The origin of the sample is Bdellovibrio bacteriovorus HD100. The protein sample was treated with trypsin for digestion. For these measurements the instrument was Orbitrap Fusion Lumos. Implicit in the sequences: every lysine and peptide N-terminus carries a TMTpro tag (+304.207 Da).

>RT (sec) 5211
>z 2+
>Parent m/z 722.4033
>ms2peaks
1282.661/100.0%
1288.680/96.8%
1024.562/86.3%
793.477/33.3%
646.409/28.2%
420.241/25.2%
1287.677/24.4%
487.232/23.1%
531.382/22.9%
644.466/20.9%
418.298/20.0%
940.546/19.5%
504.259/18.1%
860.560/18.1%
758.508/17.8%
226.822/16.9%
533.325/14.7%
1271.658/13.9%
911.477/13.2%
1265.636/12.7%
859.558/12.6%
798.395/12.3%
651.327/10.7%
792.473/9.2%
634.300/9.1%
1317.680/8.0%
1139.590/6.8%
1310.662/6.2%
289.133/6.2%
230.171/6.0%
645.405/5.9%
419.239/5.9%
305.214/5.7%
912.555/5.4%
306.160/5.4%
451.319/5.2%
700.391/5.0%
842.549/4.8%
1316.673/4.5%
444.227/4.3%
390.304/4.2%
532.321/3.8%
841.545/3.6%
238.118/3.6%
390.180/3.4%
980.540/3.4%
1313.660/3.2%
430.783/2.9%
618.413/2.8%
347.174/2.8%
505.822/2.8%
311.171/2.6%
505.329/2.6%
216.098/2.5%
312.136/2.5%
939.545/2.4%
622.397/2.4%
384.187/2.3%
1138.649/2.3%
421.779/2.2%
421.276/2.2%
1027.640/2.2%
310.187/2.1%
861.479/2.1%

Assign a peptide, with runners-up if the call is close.
DIIFFPTMR
Confidence: very strong, 99%

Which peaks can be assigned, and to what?
306.160: y2; 504.259: y4; 651.327: y5; 798.395: y6; 911.477: y7; 1024.562: y8; 420.241: b1; 533.325: b2; 646.409: b3; 793.477: b4; 940.546: b5; 1138.649: b7; 289.133: y2-NH3; 390.180: y3-NH3; 487.232: y4-NH3; 634.300: y5-NH3; 505.329: a2; 618.413: a3; 912.555: a5; 305.214: intact tag

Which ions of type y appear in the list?
y2, y4, y5, y6, y7 and y8.

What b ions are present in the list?
b1, b2, b3, b4, b5 and b7.